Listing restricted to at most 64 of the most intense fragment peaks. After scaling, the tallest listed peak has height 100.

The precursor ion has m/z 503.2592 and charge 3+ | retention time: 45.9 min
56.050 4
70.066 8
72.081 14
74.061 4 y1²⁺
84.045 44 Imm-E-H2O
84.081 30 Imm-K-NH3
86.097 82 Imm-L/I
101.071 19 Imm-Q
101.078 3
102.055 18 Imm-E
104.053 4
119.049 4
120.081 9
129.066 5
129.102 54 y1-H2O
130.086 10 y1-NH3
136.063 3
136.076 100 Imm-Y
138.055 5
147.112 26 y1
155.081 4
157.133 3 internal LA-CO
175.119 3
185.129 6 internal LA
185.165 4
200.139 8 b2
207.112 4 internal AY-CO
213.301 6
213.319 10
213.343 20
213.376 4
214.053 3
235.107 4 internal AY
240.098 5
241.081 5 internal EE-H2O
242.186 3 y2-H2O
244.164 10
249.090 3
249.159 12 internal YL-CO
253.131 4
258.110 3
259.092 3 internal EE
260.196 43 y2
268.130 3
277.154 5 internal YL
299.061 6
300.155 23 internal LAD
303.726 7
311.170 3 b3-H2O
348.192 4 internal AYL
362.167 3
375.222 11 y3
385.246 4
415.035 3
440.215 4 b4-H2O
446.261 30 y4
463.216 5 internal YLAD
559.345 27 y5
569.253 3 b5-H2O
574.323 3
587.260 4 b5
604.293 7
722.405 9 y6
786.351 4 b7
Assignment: AKEEEQAYLADLK (prob. 99%)
Modifications: none
Elemental formula: C66H106N16O24
Precursor error: -0.5 ppm
Intensity explained: 78%
Bond coverage: 8 of 12
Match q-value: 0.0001
Species: Fructobacillus tropaeoli

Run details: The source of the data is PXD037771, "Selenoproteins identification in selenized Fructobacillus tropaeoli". The sample was prepared from Fructobacillus tropaeoli. The study examines how the lactic acid bacterium Fructobacillus tropaeoli CRL 2034 makes selenoproteins. Cells were grown with 0 or 5 ppm selenium, and their cell-free extracts were separated by size-exclusion chromatography with selenium detection by ICP-MS. The main selenium peak was then digested and analysed by shotgun proteomics. Conditions of this sample: strain: CRL 2034; material: cell-free extract; medium: MRSf; time: 24 h growth; extract: size-exclusion chromatography selenium peak fraction, trypsin digest. Proteins were digested with trypsin. Data were collected with HCD fragmentation on Q Exactive HF.